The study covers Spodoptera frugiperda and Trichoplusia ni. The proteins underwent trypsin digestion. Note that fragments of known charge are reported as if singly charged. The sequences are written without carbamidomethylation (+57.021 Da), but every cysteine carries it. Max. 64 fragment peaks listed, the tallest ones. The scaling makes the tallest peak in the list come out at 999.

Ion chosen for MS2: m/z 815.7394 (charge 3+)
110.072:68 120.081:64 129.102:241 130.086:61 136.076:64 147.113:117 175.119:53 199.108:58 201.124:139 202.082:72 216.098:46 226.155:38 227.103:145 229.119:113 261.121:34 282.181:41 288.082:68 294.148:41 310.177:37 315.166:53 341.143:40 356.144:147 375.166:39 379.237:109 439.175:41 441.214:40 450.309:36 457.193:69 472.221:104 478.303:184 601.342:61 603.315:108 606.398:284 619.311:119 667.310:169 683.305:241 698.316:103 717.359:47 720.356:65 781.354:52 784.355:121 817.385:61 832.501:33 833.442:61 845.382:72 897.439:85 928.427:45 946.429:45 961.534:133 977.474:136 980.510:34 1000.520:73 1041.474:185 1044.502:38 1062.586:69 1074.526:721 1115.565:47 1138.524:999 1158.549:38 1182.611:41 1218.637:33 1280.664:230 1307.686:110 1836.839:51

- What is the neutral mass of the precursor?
  The calculation (m/z − 1.00728) × 3 returns 2444.196 Da.

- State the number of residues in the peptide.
  22 residues.

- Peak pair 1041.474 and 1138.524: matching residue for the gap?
  Gap 97.050: proline (P), residue mass 97.053.

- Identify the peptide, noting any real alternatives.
  KPPLAVPEETSSAPPYNPEFM(+15.99)K - very high

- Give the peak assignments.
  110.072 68 n/a
120.081 64 Imm-F
129.102 241 y(1)-H2O
130.086 61 y(1)-NH3
136.076 64 Imm-Y
147.113 117 y(1)
175.119 53 n/a
199.108 58 n/a
201.124 139 n/a
202.082 72 n/a
216.098 46 n/a
226.155 38 b(2)
227.103 145 n/a
229.119 113 n/a
261.121 34 n/a
282.181 41 int(PLA)
288.082 68 n/a
294.148 41 y(2)
310.177 37 n/a
315.166 53 n/a
341.143 40 int(NPE)
356.144 147 int(PEE)
375.166 39 int(PYN)
379.237 109 int(PPLA)
439.175 41 n/a
441.214 40 y(3)
450.309 36 n/a
457.193 69 int(PEET)
472.221 104 int(PPYN)
478.303 184 int(PPLAV)
601.342 61 n/a
603.315 108 y(5)-CH4SO
606.398 284 b(6)
619.311 119 n/a
667.310 169 y(5)
683.305 241 y(12)-H2O^2
698.316 103 int(PPYNPE)
717.359 47 y(6)-CH4SO
720.356 65 n/a
781.354 52 y(6)
784.355 121 n/a
817.385 61 n/a
832.501 33 b(8)
833.442 61 n/a
845.382 72 n/a
897.439 85 n/a
928.427 45 n/a
946.429 45 n/a
961.534 133 b(9)
977.474 136 y(8)-CH4SO
980.510 34 n/a
1000.520 73 n/a
1041.474 185 y(8)
1044.502 38 n/a
1062.586 69 b(10)
1074.526 721 y(9)-CH4SO
1115.565 47 n/a
1138.524 999 y(9)
1158.549 38 n/a
1182.611 41 n/a
1218.637 33 b(12)-H2O
1280.664 230 n/a
1307.686 110 b(13)
1836.839 51 n/a

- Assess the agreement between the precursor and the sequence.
  Computed m/z 815.7384, giving +1.2 ppm error.

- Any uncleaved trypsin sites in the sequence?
  None were missed.

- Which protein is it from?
  Arrestin domain-containing protein 17-like (LOC118274159, A0A9R0EAT0, Spodoptera frugiperda), residues 518 to 539 (not unique: other genes encoding it, 1).